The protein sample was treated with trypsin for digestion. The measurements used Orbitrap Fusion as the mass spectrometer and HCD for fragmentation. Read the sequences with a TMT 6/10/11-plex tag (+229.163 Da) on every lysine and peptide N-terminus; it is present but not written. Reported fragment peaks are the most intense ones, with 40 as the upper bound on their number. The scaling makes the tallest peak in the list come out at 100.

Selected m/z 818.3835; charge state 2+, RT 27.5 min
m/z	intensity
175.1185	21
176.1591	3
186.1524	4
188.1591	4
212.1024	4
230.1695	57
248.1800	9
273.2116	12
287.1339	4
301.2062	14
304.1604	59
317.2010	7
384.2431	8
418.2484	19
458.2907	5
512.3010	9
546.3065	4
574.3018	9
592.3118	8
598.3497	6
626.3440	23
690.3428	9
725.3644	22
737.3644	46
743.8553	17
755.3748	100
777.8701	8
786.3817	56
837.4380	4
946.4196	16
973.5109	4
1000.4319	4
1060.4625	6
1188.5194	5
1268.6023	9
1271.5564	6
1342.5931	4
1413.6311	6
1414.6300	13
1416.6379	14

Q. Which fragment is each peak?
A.
175.1185 y1
230.1695 intact tag
273.2116 a1
287.1339 y2-NH3
301.2062 b1
304.1604 y2
384.2431 b2-CH4SO
512.3010 b3-CH4SO
626.3440 b4-CH4SO
690.3428 b4
786.3817 precursor-CH4SO 2+
837.4380 b6-CH4SO
946.4196 y8
1060.4625 y9
1188.5194 y10
1268.6023 b10-CH4SO
1271.5564 y11-CH4SO

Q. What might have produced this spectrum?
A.
1. AM(+15.99)QNPNTTNDER - confident